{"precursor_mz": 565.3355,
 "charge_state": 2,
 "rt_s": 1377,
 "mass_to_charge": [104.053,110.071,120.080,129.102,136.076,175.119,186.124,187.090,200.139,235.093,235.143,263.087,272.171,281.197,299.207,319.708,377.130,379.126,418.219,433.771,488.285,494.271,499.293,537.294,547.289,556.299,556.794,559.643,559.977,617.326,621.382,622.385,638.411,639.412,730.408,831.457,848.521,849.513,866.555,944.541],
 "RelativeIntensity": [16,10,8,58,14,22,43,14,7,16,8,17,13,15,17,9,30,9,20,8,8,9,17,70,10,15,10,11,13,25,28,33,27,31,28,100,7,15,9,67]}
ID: GKITLEELAR
Assignment confidence: 99%
Modifications: none | Precursor mass error: +5.5 ppm | Cleavages seen: 6 of 9 | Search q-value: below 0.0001 | Protein match: tRNA pseudouridine synthase A (truA, B2UNB6) | Measured neutral mass: 1128.656 Da | Stretches of unproven order: G1-K2, E7-A9
Assigned peaks:
- y1, 175.119
- b2, 186.124
- b3-H2O, 281.197
- b3, 299.207
- y4, 488.285
- y5, 617.326
- y6, 730.408
- y7, 831.457
- y8, 944.541

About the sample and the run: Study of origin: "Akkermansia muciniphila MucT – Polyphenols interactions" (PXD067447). Taxonomy: Akkermansia muciniphila ATCC BAA-835. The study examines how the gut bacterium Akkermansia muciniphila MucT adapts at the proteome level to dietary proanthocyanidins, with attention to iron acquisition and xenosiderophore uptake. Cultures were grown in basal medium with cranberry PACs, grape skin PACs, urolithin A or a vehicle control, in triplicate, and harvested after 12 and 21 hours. Conditions of this sample: strain: MucT (ATCC BAA-835); material: cells; medium: basal medium; treatment: vehicle control; time: 21 h. Protease: trypsin. The measurements used Orbitrap Exploris 480 as the mass spectrometer and HCD for fragmentation.